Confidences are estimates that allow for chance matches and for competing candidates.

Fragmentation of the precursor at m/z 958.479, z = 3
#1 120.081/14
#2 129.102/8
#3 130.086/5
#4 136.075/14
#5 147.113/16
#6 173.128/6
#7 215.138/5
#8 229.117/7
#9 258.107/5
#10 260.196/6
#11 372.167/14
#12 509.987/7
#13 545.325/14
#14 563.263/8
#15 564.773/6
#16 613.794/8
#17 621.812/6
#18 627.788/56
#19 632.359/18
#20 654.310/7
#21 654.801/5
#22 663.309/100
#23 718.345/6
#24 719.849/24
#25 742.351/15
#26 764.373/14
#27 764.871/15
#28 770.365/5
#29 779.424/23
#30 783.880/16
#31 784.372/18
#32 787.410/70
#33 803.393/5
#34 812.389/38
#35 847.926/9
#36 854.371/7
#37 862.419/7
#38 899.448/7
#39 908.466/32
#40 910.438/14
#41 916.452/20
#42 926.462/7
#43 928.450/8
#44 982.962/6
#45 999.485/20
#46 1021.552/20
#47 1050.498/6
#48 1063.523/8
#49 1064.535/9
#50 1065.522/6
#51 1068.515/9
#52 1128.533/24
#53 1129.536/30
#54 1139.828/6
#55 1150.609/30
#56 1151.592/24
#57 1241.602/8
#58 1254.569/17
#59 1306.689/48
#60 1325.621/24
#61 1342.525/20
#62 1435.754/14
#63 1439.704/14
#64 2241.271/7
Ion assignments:
y(1) +K	147.11
y(2) +I	260.20
y(5) +GLD	545.33
y(6) +S	632.36
y(7) +F	779.42
y(8) +E	908.47
y(9) +L	1021.55
y(10) +E	1150.61
y(12) +GV	1306.69
b(7)	854.37
b(9) +TL	1068.52
b(10) 2+ +G	563.26
b(11) +E	1254.57
b(11) 2+	627.79
b(12) +A	1325.62
b(12) 2+	663.31
b(13) 2+ +L	719.85
b(14) 2+ +Q	783.88
b(15) 2+ +G	812.39
b(17) 2+ +VE	926.46
y(1)-H2O	129.10
y(1)-NH3	130.09
b(9)-H2O	1050.50
b(12)-H2O 2+	654.31
b(15)-H2O 2+	803.39
a(2)	173.13
internal TL	215.14
internal VE	229.12
internal GEA	258.11
immonium F	120.08
immonium Y	136.08
Suggested sequence: SISHYHETLGEALQGVELEFSGLDIK at M+1 - 0.55; SISHYHETLGEALQ(deam)GVELEFSGLDIK - 0.35
The extra dalton could be deamidation or an isotope peak.
Protein match: Transmembrane 9 superfamily member 3 (TM9SF3, Q9HD45); Residues: 72-97; Precursor neutral mass: 2872.415 Da (M+1 peak)

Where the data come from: Organism(s): Homo sapiens. Proteins were proteolysed with trypsin. The experiment used HCD for fragmentation.